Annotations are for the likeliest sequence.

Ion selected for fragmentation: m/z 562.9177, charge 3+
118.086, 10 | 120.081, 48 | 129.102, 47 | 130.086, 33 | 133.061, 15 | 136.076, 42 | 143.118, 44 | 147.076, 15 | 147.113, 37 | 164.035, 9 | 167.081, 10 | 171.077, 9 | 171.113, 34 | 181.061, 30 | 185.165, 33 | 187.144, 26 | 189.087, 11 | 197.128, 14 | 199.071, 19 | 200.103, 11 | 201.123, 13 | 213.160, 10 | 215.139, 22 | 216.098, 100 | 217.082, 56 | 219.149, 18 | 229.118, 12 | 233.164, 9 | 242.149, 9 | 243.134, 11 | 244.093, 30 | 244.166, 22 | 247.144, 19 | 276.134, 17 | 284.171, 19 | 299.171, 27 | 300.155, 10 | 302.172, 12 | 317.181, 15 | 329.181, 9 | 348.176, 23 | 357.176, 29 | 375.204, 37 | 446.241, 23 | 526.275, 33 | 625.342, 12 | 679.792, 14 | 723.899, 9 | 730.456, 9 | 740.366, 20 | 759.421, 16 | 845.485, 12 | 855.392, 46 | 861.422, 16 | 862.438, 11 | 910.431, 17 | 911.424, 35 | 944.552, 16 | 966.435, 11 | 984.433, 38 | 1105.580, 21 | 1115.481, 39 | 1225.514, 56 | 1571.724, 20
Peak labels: y1-18 at 129.102, y1-17 at 130.086, y1 at 147.113, b2-17 at 199.071, b2 at 216.098, y2 at 284.171, b3 at 329.181, QLD internal at 357.176, y4 at 526.275, y5 at 625.342, y11(2+) at 679.792, y6 at 740.366, y7 at 855.392, y8-18 at 966.435, y8 at 984.433, y9 at 1115.481, y10-18 at 1225.514
Peptide call: SQLDQMEDDVNQHK
Conf.: firm
Mods: none
Calculated mass: 1685.7315 Da
Error: -0.1 ppm
Matched intensity: 37%
Cleavages seen: 10 of 13
Stretches of unproven order: S1-Q2, D4-Q5, N11-Q12

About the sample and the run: Species: Nematostella vectensis. The digesting enzyme was trypsin. Measured on Q Exactive. Fragments with a clear isotope pattern were recalculated as singly charged ions.